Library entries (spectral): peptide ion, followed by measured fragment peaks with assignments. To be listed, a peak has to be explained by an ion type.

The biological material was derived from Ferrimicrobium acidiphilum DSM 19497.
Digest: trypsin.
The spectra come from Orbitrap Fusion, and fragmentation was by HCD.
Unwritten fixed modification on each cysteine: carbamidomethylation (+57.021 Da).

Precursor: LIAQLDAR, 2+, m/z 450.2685
157.133(1.6) internal IA-CO
175.119(2.8) y1
185.129(1.7) internal IA
199.180(45.8) a2
200.103(3.4) internal AQ
227.176(15.2) b2
246.156(18.1) y2
292.662(1.6) y5-H2O^2
298.212(1.2) b3
301.666(1.8) y5^2
313.187(1.8) internal IAQ
361.185(4.6) y3
474.268(8.1) y4
585.299(1.9) y5-NH3
602.327(13.1) y5
656.334(2.5) y6-NH3
673.363(100.0) y6
786.447(8.3) y7
Match confidence: very high, 99%

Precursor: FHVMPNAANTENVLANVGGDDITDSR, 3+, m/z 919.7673
262.151(9.4) y2
285.135(5.2) b2
384.205(8.3) b3
478.227(4.4) y4
515.244(9.6) b4
591.311(6.9) y5
597.771(3.2) b11-H2O^2
598.276(3.6) b11-H2O^2 M+1
663.802(15.3) b12^2
704.332(3.6) b13-H2O^2
704.822(9.4) b13-NH3^2
706.340(6.4) y6
713.336(39.1) b13^2
726.339(2.8) b6
760.868(3.2) b14-H2O^2
761.363(4.5) b14-NH3^2
769.878(9.9) b14^2
797.379(8.5) b7
805.398(12.0) b15^2
821.367(3.2) y7
853.910(3.7) b16-NH3^2
862.413(7.3) b16^2
868.417(6.4) b8
878.389(16.0) y8
903.432(4.8) b17-NH3^2
911.952(18.4) b17^2
914.098(6.0) precursor-NH3^3
935.410(100.0) y9
982.459(6.6) b9
1034.479(17.6) y10
1083.508(3.8) b10
1131.492(4.4) y11-NH3
1148.520(34.2) y11
1202.533(5.5) y12-NH3
1212.545(5.5) b11
1219.558(34.1) y12
1315.616(4.9) y13-NH3
1326.592(9.3) b12
1332.642(21.6) y13
1425.656(13.8) b13
1538.749(7.4) b14
1609.777(3.7) b15
Match confidence: very high, 99%